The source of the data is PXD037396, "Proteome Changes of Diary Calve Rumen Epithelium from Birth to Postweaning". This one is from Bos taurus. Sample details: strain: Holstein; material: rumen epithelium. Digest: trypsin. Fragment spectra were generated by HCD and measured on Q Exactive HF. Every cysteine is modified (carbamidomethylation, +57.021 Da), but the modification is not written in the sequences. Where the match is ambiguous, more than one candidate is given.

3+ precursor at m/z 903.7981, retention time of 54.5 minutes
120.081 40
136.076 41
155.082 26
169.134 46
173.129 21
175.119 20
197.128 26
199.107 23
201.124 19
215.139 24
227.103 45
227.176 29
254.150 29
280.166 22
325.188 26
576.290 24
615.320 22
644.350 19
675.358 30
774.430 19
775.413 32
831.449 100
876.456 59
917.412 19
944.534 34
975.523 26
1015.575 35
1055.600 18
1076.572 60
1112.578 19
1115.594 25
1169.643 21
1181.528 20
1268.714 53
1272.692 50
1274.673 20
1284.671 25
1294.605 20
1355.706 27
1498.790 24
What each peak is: 175.119: y1 +R, 576.290: y5, 675.358: y6 +V, 774.430: y7 +V, 831.449: y8 +G, 944.534: y9 +L, 1015.575: y10 +A, 1268.714: y13 +PGV, 215.139: b2 +TL, 1294.605: b12, 197.128: b2-H2O, 254.150: int PGV, 325.188: int PGVA, 120.081: immonium F, 136.076: immonium Y
Matches: {"TLYPGQGNNSYVFPGVALGVVACGLR": "90%"}
Chemical formula: C122H189N33O35S
Error: -0.7 ppm
Backbone bonds with an ion: 10 of 25
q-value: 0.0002
Protein match: Malic enzyme (ME1, B8Y898)
Precursor neutral mass: 2708.372 Da